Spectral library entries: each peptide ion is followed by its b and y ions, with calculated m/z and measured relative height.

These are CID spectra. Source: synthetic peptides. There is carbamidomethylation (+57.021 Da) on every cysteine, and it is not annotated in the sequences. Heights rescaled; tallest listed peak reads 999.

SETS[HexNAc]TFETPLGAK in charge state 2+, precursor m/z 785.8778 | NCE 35
- 862.467 <999> (y8)
- 586.356 <649> (y6)
- 715.398 <519> (y7)
- 485.308 <370> (y5)
- 963.515 <370> (y9)
- 677.840 <270> (y11++)
- 318.130 <120> (b3)
- 275.171 <70> (y3)
- 1253.626 <50> (y10)
- 742.362 <40> (y12++)
- 709.289 <30> (b5)
- 388.255 <20> (y4)
- 431.737 <20> (y8++)
- 482.261 <20> (y9++)
- 608.241 <20> (b4)
- 627.317 <20> (y10++)
- 985.400 <20> (b7)
- 1296.584 <20> (b10)
- 1354.674 <10> (y11)

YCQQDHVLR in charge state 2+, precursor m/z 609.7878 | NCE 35
- 895.474 <999> (y7)
- 528.256 <769> (y8++)
- 524.330 <549> (y4)
- 767.416 <490> (y6)
- 639.357 <420> (y5)
- 324.101 <340> (b2)
- 931.373 <320> (b7)
- 1044.457 <320> (b8)
- 288.203 <240> (y2)
- 387.271 <240> (y3)
- 832.304 <210> (b6)
- 695.245 <170> (b5)
- 580.218 <140> (b4)
- 452.160 <90> (b3)
- 175.119 <60> (y1)
- 448.241 <50> (y7++)
- 320.182 <30> (y5++)
- 1055.505 <30> (y8)
- 466.190 <20> (b7++)

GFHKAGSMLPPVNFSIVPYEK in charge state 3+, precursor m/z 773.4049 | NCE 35
- 695.374 <999> (y12++)
- 929.466 <380> (b9)
- 891.972 <260> (b17++)
- 751.916 <170> (y13++)
- 536.271 <120> (y4)
- 742.379 <120> (b14++)
- 611.824 <110> (b12++)
- 989.029 <110> (y18++)
- 835.456 <100> (y7)
- 668.845 <80> (b13++)
- 1096.567 <80> (y9)
- 513.763 <70> (b10++)
- 842.437 <70> (b16++)
- 635.340 <60> (y5)
- 748.424 <60> (y6)
- 1292.688 <60> (y11)
- 465.237 <50> (b9++)
- 982.524 <50> (y8)
- 1389.741 <50> (y12)
- 785.895 <30> (b15++)
- 816.382 <30> (b8)
- 1086.551 <30> (b20++)
- 342.156 <20> (b3)
- 562.289 <20> (b11++)
- 646.848 <20> (y11++)
- 685.342 <20> (b7)
- 817.437 <20> (y14++)
- 889.463 <20> (y16++)
- 924.982 <20> (y17++)
- 940.498 <20> (b18++)
- 1022.030 <20> (b19++)
- 343.174 <10> (b7++)
- 374.716 <10> (y6++)
- 408.695 <10> (b8++)
- 548.787 <10> (y9++)
- 598.310 <10> (b6)
- 860.953 <10> (y15++)
- 1222.640 <10> (b12)

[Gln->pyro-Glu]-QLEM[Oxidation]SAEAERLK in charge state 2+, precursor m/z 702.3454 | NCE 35
- 616.378 <999> (y5)
- 745.420 <719> (y6)
- 903.489 <599> (y8)
- 501.201 <509> (b4)
- 816.457 <500> (y7)
- 416.298 <490> (y3)
- 525.766 <390> (y9++)
- 545.341 <390> (y4)
- 1257.578 <240> (b11)
- 1144.494 <220> (b10)
- 354.166 <210> (b3)
- 588.233 <130> (b5)
- 590.287 <130> (y10++)
- 788.313 <110> (b7)
- 260.197 <100> (y2)
- 659.271 <90> (b6)
- 225.123 <70> (b2)
- 452.248 <70> (y8++)
- 572.751 <60> (b10++)
- 629.293 <60> (b11++)
- 859.350 <60> (b8)
- 646.829 <40> (y11++)
- 988.393 <40> (b9)
- 1050.525 <40> (y9)
- 408.732 <30> (y7++)
- 373.214 <20> (y6++)

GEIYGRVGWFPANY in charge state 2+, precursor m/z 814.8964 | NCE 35
- 1165.579 <999> (b10)
- 611.282 <809> (y5)
- 1166.574 <789> (y10)
- 464.214 <779> (y4)
- 1018.510 <639> (b9)
- 797.362 <290> (y6)
- 724.359 <220> (b13++)
- 775.410 <190> (b7)
- 665.322 <160> (y11++)
- 721.864 <160> (y12++)
- 676.341 <120> (b6)
- 854.383 <100> (y7)
- 631.819 <90> (b11++)
- 832.431 <90> (b8)
- 953.452 <70> (y8)
- 296.124 <60> (y2)
- 1333.669 <60> (b12)
- 1109.553 <50> (y9)
- 463.219 <30> (b4)
- 1329.637 <30> (y11)
- 300.155 <20> (b3)
- 667.338 <20> (b12++)
- 786.386 <20> (y13++)
- 367.161 <10> (y3)
- 509.759 <10> (b9++)
- 583.791 <10> (y10++)
- 1262.632 <10> (b11)

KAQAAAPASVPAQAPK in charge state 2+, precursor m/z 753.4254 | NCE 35
- 965.541 <999> (y10)
- 541.309 <340> (b6)
- 1036.579 <260> (y11)
- 611.351 <230> (y6)
- 895.500 <170> (b10)
- 1262.685 <160> (b14)
- 1107.616 <120> (y12)
- 470.272 <90> (b5)
- 689.378 <70> (y15++)
- 1178.653 <70> (y13)
- 244.166 <60> (y2)
- 709.399 <60> (b8)
- 710.420 <60> (y7)
- 797.452 <60> (y8)
- 399.235 <40> (b4)
- 1191.648 <40> (b13)
- 483.274 <30> (y10++)
- 631.846 <30> (b14++)
- 868.489 <30> (y9)
- 1377.749 <30> (y15)
- 328.198 <20> (b3)
- 434.748 <20> (y9++)
- 596.328 <20> (b13++)
- 638.362 <20> (b7)
- 653.859 <20> (y14++)
- 796.431 <20> (b9)
- 315.203 <10> (y3)
- 514.298 <10> (y5)
- 518.793 <10> (y11++)
- 554.311 <10> (y12++)
- 992.552 <10> (b11)
- 1306.711 <10> (y14)
- 1359.738 <10> (b15)

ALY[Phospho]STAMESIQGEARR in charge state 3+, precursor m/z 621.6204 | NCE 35
- 839.866 <999> (y14++)
- 718.352 <250> (y13++)
- 674.836 <110> (y12++)
- 588.793 <80> (y10++)
- 428.158 <50> (b3)
- 458.752 <40> (y8++)
- 844.871 <40> (b15++)
- 523.273 <30> (y9++)
- 896.408 <20> (y15++)
- 185.128 <10> (b2)
- 515.190 <10> (b4)
- 616.238 <10> (b5)

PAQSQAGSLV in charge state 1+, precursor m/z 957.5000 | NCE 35
- 840.421 <999> (b9)
- 727.337 <302> (b8)
- 583.283 <276> (b6)
- 512.246 <197> (b5)
- 640.305 <105> (b7)
- 297.156 <92> (b3)
- 574.320 <79> (y6)
- 661.352 <79> (y7)
- 789.410 <79> (y8)
- 860.447 <39> (y9)
- 384.188 <26> (b4)
- 446.261 <13> (y5)

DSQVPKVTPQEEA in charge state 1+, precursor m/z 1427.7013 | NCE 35
- 998.515 <999> (y9)
- 1312.674 <789> (y12)
- 754.409 <240> (b7)
- 855.457 <200> (b8)
- 573.251 <120> (y5)
- 1338.654 <110> (b12)
- 1097.584 <100> (y10)
- 1209.611 <90> (b11)
- 674.299 <60> (y6)
- 430.193 <20> (b4)
- 901.463 <20> (y8)
- 1080.568 <20> (b10)
- 655.341 <10> (b6)
- 1225.642 <10> (y11)

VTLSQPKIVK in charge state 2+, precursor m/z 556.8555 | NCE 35
- 456.797 <999> (y8++)
- 584.413 <699> (y5)
- 507.321 <689> (y9++)
- 799.504 <669> (y7)
- 912.588 <440> (y8)
- 966.598 <290> (b9)
- 529.298 <190> (b5)
- 867.530 <180> (b8)
- 712.472 <120> (y6)
- 201.123 <100> (b2)
- 400.255 <100> (y7++)
- 246.181 <70> (y2)
- 401.239 <60> (b4)
- 359.265 <50> (y3)
- 1013.635 <50> (y9)
- 483.803 <30> (b9++)
- 754.446 <30> (b7)
- 314.207 <20> (b3)
- 356.739 <20> (y6++)
- 434.269 <20> (b8++)
- 487.360 <20> (y4)
- 626.351 <20> (b6)

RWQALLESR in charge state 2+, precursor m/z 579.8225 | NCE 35
- 897.494 <999> (b7)
- 262.151 <609> (y2)
- 1002.537 <170> (y8)
- 768.452 <130> (b6)
- 655.367 <80> (b5)
- 984.526 <70> (b8)
- 816.457 <50> (y7)
- 688.399 <40> (y6)
- 175.119 <30> (y1)
- 542.283 <30> (b4)
- 471.246 <20> (b3)
- 501.772 <20> (y8++)
- 617.362 <20> (y5)
- 391.194 <10> (y3)
- 504.278 <10> (y4)

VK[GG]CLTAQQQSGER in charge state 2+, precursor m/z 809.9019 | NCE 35
- 1277.590 <999> (y11)
- 1004.476 <789> (y9)
- 903.428 <719> (y8)
- 832.391 <500> (y7)
- 704.332 <440> (y6)
- 1117.560 <350> (y10)
- 716.376 <270> (b5)
- 787.413 <270> (b6)
- 448.215 <260> (y4)
- 576.274 <260> (y5)
- 760.368 <250> (y12++)
- 915.472 <230> (b7)
- 615.328 <220> (b4)
- 342.214 <180> (b2)
- 502.244 <170> (b3)
- 1171.589 <160> (b9)
- 1043.530 <150> (b8)
- 361.183 <110> (y3)
- 1258.621 <90> (b10)
- 1444.685 <80> (b12)
- 559.283 <50> (y10++)
- 502.741 <30> (y9++)
- 639.299 <30> (y11++)
- 1315.642 <20> (b11)
- 304.162 <10> (y2)

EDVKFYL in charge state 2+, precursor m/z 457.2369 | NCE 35
- 442.234 <999> (y3)
- 570.329 <764> (y4)
- 391.690 <500> (b6++)
- 295.165 <323> (y2)
- 782.372 <294> (b6)
- 132.102 <264> (y1)
- 669.397 <147> (y5)
- 344.145 <118> (b3)
- 245.077 <88> (b2)
- 335.202 <88> (y5++)
- 392.716 <88> (y6++)
- 619.309 <88> (b5)